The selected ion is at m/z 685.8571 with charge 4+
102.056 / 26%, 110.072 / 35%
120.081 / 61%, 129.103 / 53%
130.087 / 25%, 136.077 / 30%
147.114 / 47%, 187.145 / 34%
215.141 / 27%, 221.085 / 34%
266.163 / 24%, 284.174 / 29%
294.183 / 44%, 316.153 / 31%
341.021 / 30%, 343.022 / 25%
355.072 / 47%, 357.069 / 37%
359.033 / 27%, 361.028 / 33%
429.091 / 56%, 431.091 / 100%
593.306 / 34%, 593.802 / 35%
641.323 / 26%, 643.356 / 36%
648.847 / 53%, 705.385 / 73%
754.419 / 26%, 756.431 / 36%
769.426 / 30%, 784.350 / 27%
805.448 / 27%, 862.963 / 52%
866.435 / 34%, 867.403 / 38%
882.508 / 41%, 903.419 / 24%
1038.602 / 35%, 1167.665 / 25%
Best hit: EDNSKEVTLDSLLEEGVLDKEIHK - 90%
Modified residues: none; Formula: C117H194N30O45; Theoretical neutral mass: 2739.3814 Da; Mass error: +6.5 ppm; Share of listed intensity explained: 42%; Protein: ATP-dependent RNA helicase MSS116, mitochondrial (MSS116, P15424); Observed mass: 2739.399 Da; Order taken from the database: E1-T8, S11-L12, G16-V17, D19-I22
Peak assignments:
102.056 / 26% a(1), 110.072 / 35% immonium H
120.081 / 61% none, 129.103 / 53% y(1)-H2O
130.087 / 25% y(1)-NH3, 136.077 / 30% none
147.114 / 47% y(1), 187.145 / 34% none
215.141 / 27% none, 221.085 / 34% none
266.163 / 24% y(2)-H2O, 284.174 / 29% y(2)
294.183 / 44% none, 316.153 / 31% int LDS
341.021 / 30% none, 343.022 / 25% none
355.072 / 47% none, 357.069 / 37% none
359.033 / 27% none, 361.028 / 33% none
429.091 / 56% none, 431.091 / 100% none
593.306 / 34% none, 593.802 / 35% none
641.323 / 26% none, 643.356 / 36% none
648.847 / 53% y(11)++, 705.385 / 73% y(12)++
754.419 / 26% none, 756.431 / 36% none
769.426 / 30% y(6), 784.350 / 27% b(7)-H2O
805.448 / 27% y(14)++, 862.963 / 52% y(15)++
866.435 / 34% none, 867.403 / 38% none
882.508 / 41% y(7), 903.419 / 24% b(8)
1038.602 / 35% y(9), 1167.665 / 25% none

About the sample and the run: Organism(s): Saccharomyces cerevisiae. The sample: material: mitochondria; genotype: wild type; method: Orbitrap Exploris 480, DDA positive mode. Peptides were produced with trypsin as the protease. Fragmentation was done with HCD.